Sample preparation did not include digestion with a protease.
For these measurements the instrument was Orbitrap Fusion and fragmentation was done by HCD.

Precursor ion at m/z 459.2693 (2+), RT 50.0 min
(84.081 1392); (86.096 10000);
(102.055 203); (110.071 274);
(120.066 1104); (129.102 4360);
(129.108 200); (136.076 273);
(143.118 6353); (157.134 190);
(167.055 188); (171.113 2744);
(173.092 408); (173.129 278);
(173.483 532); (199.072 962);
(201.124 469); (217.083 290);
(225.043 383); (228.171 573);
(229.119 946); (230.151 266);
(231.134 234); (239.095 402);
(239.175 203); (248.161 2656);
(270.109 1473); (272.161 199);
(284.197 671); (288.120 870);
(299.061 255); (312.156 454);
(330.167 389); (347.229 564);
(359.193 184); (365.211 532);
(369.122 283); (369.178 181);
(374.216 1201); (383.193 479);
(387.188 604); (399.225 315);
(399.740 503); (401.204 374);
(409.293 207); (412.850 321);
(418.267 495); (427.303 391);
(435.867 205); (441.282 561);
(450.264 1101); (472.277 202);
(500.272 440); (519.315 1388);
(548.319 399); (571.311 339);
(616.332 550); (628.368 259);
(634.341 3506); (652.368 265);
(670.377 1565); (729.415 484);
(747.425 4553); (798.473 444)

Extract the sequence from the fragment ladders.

The precursor sits at m/z 459.2693 with charge 2+, so the neutral mass is 916.524 Da.

y series, C-terminal residue first, counted from water plus a proton (19.018):
y1 120.066: +101.048 = T
y2 248.161: +128.095 = K
y3 347.229: +99.068 = V
y4 418.267: +71.038 = A
y5 519.315: +101.048 = T
y6 634.341: +115.026 = D
y7 747.425: +113.084 = L/I
Interval from the last y ion to the full peptide (MH+): 170.11 = perhaps A + V, or G + L/I (order unknown)

b-ion ladder, read starting at the N-terminus, from a single proton (1.007):
b2 171.113: +170.106 = perhaps A + V, or G + L/I (order unknown)
b3 284.197: +113.084 = L/I
b4 399.225: +115.028 = D
b5 500.272: +101.047 = T
b6 571.311: +71.039 = A
b7 670.377: +99.066 = V
b8 798.473: +128.096 = K
MH+ less water exceeds the last b ion by 101.05, corresponding to T

These singly charged ions give only part of the sequence: <170.106>LDTAVKT. Each L may be isoleucine.

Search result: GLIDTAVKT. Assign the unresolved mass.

170.106 = GL (calculated 170.106)
Whole peptide: calculated 916.523 Da, measured 916.524.

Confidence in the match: 0.99
Annotation:
- K-17 immonium, 84.081
- L/I immonium, 86.096
- y1-18, 102.055
- y1, 120.066
- a2, 143.118
- b2, 171.113
- int TA, 173.092
- int DT-18, 199.072
- y4-17^2, 201.124
- int DT, 217.083
- int VK, 228.171
- int ID, 229.119
- y2-18, 230.151
- y2-17, 231.134
- y2, 248.161
- int DTA-18, 270.109
- int TAV, 272.161
- b3, 284.197
- int DTA, 288.120
- int IDT-18, 312.156
- int IDT, 330.167
- y3, 347.229
- y7-18^2, 365.211
- y7^2, 374.216
- int DTAV, 387.188
- b4, 399.225
- b8^2, 399.740
- int IDTA, 401.204
- y4, 418.267
- parent-18^2, 450.264
- a5, 472.277
- b5, 500.272
- y5, 519.315
- b6, 571.311
- y6-18, 616.332
- y6, 634.341
- b7-18, 652.368
- b7, 670.377
- y7-18, 729.415
- y7, 747.425
- b8, 798.473